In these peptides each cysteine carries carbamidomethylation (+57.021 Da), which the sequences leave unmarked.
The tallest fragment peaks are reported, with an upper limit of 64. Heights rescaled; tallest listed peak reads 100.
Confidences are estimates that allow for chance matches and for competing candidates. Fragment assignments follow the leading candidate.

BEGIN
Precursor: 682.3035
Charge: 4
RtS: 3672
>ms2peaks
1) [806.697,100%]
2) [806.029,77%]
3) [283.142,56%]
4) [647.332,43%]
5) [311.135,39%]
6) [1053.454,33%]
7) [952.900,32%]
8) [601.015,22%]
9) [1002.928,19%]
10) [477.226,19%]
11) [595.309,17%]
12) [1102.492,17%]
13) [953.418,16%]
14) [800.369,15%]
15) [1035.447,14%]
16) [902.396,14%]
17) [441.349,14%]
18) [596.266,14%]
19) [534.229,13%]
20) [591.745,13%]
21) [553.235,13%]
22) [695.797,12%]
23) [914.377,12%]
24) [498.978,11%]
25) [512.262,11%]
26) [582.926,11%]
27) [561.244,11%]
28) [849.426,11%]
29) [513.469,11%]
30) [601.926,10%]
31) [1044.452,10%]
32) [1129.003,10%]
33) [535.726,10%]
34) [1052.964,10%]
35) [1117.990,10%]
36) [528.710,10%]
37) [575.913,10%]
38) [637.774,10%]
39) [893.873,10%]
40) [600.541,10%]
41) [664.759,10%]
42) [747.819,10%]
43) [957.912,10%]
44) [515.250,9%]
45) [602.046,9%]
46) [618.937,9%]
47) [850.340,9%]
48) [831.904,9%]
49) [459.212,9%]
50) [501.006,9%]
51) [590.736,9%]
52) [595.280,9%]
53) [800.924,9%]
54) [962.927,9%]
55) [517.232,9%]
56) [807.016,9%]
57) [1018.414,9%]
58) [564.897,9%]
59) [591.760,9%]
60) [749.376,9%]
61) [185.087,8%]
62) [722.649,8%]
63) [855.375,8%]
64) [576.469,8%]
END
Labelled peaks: a2 = 283.142; b2 = 311.135; y4-H2O = 459.212; y4 = 477.226; y6 = 647.332; y8 = 849.426; y16-NH3(2+) = 893.873; y16(2+) = 902.396; y17(2+) = 952.900; y19-NH3(2+) = 1044.452; y19(2+) = 1052.964; y20(2+) = 1102.492
Leading candidate: YFPDVTVTWEVDGTTQTTGIENSK plus a calcium ion in place of two protons (+37.947 Da), site not determined [40%]

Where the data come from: Origin (species): Homo sapiens. Sample details: strain: FreeStyle 293-F; material: cells; treatment: GIP (1-42); dose: 1 µM; time: 10 min. Enzymatic digestion was performed using trypsin.